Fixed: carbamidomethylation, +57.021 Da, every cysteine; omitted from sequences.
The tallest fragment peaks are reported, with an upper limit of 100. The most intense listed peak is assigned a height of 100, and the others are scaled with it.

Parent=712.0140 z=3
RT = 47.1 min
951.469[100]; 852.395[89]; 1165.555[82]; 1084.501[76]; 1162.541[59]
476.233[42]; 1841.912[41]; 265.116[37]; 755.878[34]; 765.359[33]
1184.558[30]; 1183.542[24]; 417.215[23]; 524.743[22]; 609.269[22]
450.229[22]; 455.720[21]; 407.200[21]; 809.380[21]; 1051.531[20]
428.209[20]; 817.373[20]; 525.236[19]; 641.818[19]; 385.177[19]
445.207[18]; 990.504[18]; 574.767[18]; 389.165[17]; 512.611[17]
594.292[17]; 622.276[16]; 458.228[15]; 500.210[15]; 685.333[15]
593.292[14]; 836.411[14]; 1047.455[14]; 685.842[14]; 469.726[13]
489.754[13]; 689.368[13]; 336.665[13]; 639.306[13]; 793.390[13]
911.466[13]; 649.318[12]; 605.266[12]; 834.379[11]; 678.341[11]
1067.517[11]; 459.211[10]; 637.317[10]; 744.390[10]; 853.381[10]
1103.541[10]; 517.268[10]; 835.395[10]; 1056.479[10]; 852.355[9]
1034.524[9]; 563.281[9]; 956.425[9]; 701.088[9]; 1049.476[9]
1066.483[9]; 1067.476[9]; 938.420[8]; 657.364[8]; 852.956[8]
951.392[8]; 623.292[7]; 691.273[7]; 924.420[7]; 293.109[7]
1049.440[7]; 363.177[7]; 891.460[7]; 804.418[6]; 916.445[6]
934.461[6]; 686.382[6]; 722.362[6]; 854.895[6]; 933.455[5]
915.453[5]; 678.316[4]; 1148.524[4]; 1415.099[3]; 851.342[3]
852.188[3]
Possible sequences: {"EYGLYKDSQVVSSDVTSEK": 0.90}
PTMs: none; Molecular formula: C92H144N22O36; Error: +4.1 ppm; Bonds covered: 8 of 18; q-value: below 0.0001; Taxon: Flavobacterium johnsoniae; Measured neutral mass: 2133.020 Da; Residues the ladder does not order: E1-Y2, G3-L4, Y5-S8, D14-K19
Assignments: y9 (951.469); y8 (852.395); b10-H2O (1165.555); b9 (1084.501); y9++ (476.233); y17 (1841.912); a2 (265.116); y7 (765.359); b10 (1183.542); b11++ (641.818); b4-H2O (445.207); int(VSSD) (389.165); b12++ (685.333); y15++ (836.411); b8-H2O++ (469.726); y8-H2O (834.379); y6 (678.341); precursor++ (1067.517); b8 (956.425); b9-H2O (1066.483); b9-NH3 (1067.476); b8-H2O (938.420); b2 (293.109); y9-H2O isotope (934.461); y9-H2O (933.455)

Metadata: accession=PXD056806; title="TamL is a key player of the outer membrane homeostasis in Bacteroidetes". This one is from Flavobacterium johnsoniae. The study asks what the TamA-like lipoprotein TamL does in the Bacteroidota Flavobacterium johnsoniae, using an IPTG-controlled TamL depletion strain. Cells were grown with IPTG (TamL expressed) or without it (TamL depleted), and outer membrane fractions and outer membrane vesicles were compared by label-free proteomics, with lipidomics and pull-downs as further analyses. Sample conditions: medium: CYE medium. Proteins were subjected to digestion with trypsin. Acquired on timsTOF Pro.